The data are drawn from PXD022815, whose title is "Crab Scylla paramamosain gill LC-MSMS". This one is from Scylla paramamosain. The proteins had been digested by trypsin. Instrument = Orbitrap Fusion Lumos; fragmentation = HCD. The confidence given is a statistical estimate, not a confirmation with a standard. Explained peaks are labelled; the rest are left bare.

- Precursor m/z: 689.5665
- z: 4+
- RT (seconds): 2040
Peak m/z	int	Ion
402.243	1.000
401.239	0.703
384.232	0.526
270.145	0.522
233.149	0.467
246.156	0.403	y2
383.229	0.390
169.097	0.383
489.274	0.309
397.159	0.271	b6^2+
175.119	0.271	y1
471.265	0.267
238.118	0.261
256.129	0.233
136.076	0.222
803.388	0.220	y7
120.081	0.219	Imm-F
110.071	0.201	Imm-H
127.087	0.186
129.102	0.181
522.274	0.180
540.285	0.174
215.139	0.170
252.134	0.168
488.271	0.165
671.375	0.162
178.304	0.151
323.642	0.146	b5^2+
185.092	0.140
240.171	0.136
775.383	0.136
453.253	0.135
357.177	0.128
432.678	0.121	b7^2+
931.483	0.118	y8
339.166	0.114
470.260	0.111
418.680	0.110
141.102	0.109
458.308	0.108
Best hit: [Gln->pyro-Glu]-QIHHM[Oxidation]M[Oxidation]AFIEQEANEKAEEIDAR
Probability correct: 90%
Mods: cyclisation to pyroglutamate on the N-terminus, oxidation on M5 and oxidation on M6; Elemental formula: C116H179N33O41S2; Calculated mass: 2754.2378 Da; Matched intensity: 20%; Bond coverage: 7 of 22; Protein's organism: Scylla paramamosain; Neutral mass: 2754.237 Da; Order taken from the database: Q1-M5, F8-E15, A17-D21